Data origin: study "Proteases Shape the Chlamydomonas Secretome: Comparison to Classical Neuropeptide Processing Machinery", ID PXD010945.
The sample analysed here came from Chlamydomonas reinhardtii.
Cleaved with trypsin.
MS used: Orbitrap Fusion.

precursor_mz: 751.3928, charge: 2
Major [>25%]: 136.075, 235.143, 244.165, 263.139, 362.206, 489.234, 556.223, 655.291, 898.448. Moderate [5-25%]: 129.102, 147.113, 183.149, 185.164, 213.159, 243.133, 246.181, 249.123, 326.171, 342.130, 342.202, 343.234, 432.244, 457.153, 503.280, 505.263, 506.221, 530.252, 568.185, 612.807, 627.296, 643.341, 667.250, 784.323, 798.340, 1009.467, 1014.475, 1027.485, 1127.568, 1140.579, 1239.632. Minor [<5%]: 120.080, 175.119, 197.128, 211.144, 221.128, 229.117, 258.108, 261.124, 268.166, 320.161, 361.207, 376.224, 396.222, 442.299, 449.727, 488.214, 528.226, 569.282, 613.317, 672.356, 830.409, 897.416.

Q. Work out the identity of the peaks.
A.
y1-H2O 129.10
imm Y 136.08
y1 147.11
int(VL-CO) 185.16
int(VP) 197.13
int(VL) 213.16
a2 235.14
int(LE) 243.13
y2 244.17
b2 263.14
int(PED) 342.13
int(VLE) 342.20
y3 343.23
b3 362.21
int(YVL) 376.22
y4 442.30
y8^2+ 449.73
int(PEDD) 457.15
int(YVLE) 505.26
int(PEDDV) 556.22
int(PEDDVV) 655.29
y6 672.36
y8 898.45
y9-H2O 1009.47
y9 1027.49
y10 1140.58
y11 1239.63

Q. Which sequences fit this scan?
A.
- VYVLEPEDDVVPK 0.99

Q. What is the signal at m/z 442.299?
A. Peak m/z 442.299 -> y4: the last 4 residues (VVPK), charge 1+.

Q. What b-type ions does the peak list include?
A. b2 and b3.